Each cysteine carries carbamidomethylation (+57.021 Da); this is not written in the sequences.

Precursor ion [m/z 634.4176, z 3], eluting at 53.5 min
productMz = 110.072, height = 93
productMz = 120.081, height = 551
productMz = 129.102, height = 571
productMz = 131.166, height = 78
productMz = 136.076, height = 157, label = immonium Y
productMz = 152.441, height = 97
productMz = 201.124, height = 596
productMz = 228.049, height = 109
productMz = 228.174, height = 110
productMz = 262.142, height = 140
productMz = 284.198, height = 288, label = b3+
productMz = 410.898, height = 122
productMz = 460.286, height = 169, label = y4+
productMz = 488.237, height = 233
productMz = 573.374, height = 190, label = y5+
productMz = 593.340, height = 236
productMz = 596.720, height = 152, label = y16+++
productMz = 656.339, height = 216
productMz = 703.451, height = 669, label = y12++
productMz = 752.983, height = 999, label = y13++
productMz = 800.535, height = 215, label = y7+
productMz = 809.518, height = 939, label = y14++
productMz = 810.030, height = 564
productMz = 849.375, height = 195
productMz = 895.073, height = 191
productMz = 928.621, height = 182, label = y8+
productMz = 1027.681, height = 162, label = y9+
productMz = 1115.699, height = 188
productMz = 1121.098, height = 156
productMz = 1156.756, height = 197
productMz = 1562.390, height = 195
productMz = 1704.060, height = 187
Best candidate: LGIIVSYKVKVKLVVSR
Assignment confidence: very strong, 99%
Modifications: none
Elemental formula: C90H161N23O21
Monoisotopic mass: 1900.2237 Da
Mass error: +3.8 ppm
Backbone bonds with an ion: 9 of 16
Taxon: Homo sapiens

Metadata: Sample origin: Homo sapiens. Fragmentation used: HCD.